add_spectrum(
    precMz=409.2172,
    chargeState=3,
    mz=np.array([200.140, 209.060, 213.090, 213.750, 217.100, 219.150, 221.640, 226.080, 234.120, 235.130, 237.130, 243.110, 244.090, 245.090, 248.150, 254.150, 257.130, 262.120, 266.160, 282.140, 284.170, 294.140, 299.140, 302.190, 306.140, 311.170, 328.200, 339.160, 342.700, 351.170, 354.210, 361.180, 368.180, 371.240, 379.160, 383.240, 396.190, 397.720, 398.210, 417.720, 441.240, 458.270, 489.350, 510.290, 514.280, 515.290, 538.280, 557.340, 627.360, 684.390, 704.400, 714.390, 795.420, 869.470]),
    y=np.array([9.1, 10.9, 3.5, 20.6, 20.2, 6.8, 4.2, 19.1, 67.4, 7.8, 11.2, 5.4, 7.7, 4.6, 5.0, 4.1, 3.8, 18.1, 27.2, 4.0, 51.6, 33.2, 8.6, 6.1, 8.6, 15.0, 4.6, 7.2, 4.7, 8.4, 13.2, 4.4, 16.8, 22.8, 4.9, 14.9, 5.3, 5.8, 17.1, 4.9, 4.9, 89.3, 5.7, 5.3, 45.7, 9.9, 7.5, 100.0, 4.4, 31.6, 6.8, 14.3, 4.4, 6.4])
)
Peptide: ENLGQGIMVHK
Chance of being right: 99%
Calculated mass: 1224.6285 Da; Precursor error: +1.0 ppm; Matched intensity: 30%; Bonds covered: 7 of 10; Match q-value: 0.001; From protein: Epoxide hydrolase 1 (Ephx1, P07687); Location: 376-386; Species: Rattus norvegicus; Measured neutral mass: 1224.630 Da
Ions assigned: 284.170 = y2, 514.280 = y4, 684.390 = y6, 266.160 = y2-H2O, 226.080 = b2-H2O, 398.210 = y7-NH3++, 383.240 = y3, 244.090 = b2, 339.160 = b3-H2O, 869.470 = y8, 243.110 = internal-GQG, 396.190 = b4-H2O, 342.700 = y6++, 795.420 = y7-NH3, 627.360 = y5

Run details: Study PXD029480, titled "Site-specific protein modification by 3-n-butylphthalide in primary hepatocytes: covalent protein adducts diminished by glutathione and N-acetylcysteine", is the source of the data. Taxon: Rattus norvegicus. The study compares the hepatotoxicity of 3-n-butylphthalide and its major metabolites in primary human and rat hepatocytes, and maps covalent protein adducts formed by the reactive metabolite 3-OH-NBP. It also tests whether glutathione or N-acetylcysteine reduces these adducts. The single deposited run appears to be a control sample from rat hepatocytes. The peptides come from proteins digested with trypsin. Instrument used: Q Exactive HF-X.